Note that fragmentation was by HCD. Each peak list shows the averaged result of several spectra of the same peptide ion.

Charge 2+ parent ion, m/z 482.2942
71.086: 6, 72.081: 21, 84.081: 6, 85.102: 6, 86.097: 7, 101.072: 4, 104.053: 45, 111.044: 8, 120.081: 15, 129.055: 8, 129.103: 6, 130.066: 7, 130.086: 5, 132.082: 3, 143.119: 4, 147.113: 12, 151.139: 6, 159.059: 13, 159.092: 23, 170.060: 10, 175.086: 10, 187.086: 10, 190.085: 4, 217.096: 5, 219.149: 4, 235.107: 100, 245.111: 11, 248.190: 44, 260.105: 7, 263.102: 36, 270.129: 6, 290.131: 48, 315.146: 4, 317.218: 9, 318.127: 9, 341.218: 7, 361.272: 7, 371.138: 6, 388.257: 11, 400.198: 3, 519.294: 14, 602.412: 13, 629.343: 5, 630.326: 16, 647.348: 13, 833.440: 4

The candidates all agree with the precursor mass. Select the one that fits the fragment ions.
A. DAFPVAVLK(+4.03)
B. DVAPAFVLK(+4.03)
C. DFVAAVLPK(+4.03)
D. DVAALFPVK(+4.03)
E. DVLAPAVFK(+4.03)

C (DFVAAVLPK(+4.03)).

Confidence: high
Interpreted peaks: 72.081 [V immonium], 86.097 [L/I immonium], 120.081 [F immonium], 151.139 [y1], 235.107 [a2], 248.190 [y2], 263.102 [b2], 341.218 [int. VAAV], 361.272 [y3], 602.412 [y6]